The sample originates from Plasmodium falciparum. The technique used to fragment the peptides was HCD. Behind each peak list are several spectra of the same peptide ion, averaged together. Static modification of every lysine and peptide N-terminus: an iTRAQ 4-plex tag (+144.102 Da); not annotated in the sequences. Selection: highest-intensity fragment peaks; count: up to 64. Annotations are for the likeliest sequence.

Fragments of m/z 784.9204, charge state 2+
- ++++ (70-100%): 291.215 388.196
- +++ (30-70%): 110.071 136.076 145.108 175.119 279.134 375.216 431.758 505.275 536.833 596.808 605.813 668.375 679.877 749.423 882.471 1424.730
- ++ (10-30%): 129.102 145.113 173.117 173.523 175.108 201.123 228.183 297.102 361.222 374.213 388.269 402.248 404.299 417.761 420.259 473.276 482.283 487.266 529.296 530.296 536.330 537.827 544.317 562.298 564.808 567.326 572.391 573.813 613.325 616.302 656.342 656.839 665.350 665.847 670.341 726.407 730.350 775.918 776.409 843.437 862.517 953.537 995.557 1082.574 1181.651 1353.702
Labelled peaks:
m/z 175.119: y1
m/z 482.283: y4
m/z 613.325: y5
m/z 726.407: y6
m/z 420.259: y7 2+
m/z 953.537: y8
m/z 1082.574: y9
m/z 1181.651: y10
m/z 1353.702: y12
m/z 388.196: b3
m/z 487.266: b4
m/z 616.302: b5
m/z 730.350: b6
m/z 843.437: b7
m/z 775.918: p-H2O 2+
m/z 776.409: p-NH3 2+
m/z 110.071: imm(H)
m/z 145.108: cleaved tag
Sequence: AGDVENIIMGLHR
Confidence: 0.99
Monoisotopic mass: 1567.8262 Da | Intensity explained: 32%